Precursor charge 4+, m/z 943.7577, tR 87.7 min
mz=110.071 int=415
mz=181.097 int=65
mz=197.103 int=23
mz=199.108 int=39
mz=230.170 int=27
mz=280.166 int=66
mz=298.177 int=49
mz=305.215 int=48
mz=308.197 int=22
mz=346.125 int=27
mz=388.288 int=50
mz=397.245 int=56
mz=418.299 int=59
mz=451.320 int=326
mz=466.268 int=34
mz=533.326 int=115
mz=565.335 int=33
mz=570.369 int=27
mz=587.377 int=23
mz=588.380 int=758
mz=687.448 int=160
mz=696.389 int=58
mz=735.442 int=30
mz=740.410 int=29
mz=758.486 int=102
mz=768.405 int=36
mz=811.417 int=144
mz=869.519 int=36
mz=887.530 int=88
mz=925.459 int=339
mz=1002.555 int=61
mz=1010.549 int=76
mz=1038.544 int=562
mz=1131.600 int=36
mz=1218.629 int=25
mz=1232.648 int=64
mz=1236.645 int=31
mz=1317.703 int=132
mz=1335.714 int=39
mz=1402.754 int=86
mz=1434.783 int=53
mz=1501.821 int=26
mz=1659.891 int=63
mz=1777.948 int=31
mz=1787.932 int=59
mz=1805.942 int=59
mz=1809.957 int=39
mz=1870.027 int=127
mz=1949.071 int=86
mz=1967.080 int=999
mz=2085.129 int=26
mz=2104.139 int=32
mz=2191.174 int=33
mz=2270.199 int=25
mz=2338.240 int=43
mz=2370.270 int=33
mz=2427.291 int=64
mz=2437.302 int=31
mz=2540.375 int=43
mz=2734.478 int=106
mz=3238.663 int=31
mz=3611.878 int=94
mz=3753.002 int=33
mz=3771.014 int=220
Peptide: (+304.21)-LDYDNIPTVVFSHPPIGTVGLTEDEAVHK(+304.21)
Probability: 99%
PTMs: a TMTpro tag on the N-terminus and a TMTpro tag on K29 | Mass error: +0.0 ppm | Matched intensity: 90% | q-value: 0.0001 | Species: Rattus norvegicus | Neutral mass: 3771.002 Da | Order taken from the database: P7-T8, P15-I16, G17-T18
Assigned peaks: 451.320 -> y1; 588.380 -> y2; 687.448 -> y3; 758.486 -> y4; 887.530 -> y5; 1002.555 -> y6; 1131.600 -> y7; 1232.648 -> y8; 1402.754 -> y10; 1501.821 -> y11; 1659.891 -> y13; 1870.027 -> y15; 1967.080 -> y16; 2104.139 -> y17; 2191.174 -> y18; 2338.240 -> y19; 2437.302 -> y20; 2734.478 -> y23; 418.299 -> b1; 533.326 -> b2; 696.389 -> b3; 811.417 -> b4; 925.459 -> b5; 1038.544 -> b6; 1236.645 -> b8; 1335.714 -> b9; 1434.783 -> b10; 1805.942 -> b13; 2370.270 -> b19; 2427.291 -> b20; 2540.375 -> b21; 570.369 -> y2-H2O; 869.519 -> y5-H2O; 1949.071 -> y16-H2O; 1218.629 -> b8-H2O; 1317.703 -> b9-H2O; 1787.932 -> b13-H2O; 1010.549 -> a6; 1777.948 -> a13; 181.097 -> int. PT-H2O; 199.108 -> int. PT; 280.166 -> int. PTV-H2O; 298.177 -> int. PTV; 308.197 -> int. PPI; 346.125 -> int. TED; 397.245 -> int. PTVV; 466.268 -> int. PPIGT; 565.335 -> int. PPIGTV; 110.071 -> immonium H; 305.215 -> whole tag

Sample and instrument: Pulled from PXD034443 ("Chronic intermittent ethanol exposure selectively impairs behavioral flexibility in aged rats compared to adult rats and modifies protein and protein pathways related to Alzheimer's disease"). organism=Rattus norvegicus. Sample details: material: hippocampus; time: aged (70 weeks old at start); tmt mix: ethanol gavage and water gavage rats; fraction: 3. Digestion of the proteins employed trypsin. Recorded on Q Exactive HF.